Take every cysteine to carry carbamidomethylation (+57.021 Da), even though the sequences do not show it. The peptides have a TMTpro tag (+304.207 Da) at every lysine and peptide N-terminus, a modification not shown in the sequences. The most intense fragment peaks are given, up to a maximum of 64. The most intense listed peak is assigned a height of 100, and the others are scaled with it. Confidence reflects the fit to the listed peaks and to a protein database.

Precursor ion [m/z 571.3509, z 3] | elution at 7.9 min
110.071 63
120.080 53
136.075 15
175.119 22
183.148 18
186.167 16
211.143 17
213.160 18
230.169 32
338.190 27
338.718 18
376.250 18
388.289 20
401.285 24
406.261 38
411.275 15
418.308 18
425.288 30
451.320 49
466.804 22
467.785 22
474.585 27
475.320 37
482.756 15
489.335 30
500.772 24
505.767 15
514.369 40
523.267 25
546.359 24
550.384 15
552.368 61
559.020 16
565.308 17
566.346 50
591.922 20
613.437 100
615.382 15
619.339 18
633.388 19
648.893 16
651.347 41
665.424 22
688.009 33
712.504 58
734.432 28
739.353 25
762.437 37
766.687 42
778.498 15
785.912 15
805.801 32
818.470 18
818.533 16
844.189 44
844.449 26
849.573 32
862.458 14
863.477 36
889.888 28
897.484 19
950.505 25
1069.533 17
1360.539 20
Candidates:
1. GIASETHVVLILR | 0.99
Molecular formula: C71[13C]7H135N19[15N]2O21; Cleavages seen: 10 of 12; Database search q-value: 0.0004; Order taken from the database: G1-I2
Matched peaks:
y(1) 175.119
y(3) 401.285
y(4) 514.369
y(5) 613.437
y(6) 712.504
y(7) 849.573
y(7)^2 425.288
b(2) 475.320
b(3) 546.359
b(4) 633.388
b(5) 762.437
b(6) 863.477
b(7)^2 500.772
y(8)-H2O^2 466.804
b(4)-H2O 615.382
a(5) 734.432
imm(H) 110.071

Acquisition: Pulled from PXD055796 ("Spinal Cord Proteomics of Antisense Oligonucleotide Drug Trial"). The material is from Homo sapiens. Recorded for this sample: run type: fraction series; material: spinal cord tissue; extract: high-pH reversed-phase peptide fraction; fraction: 05. The digest was prepared with trypsin. Which instrument and fragmentation? Orbitrap Astral and HCD.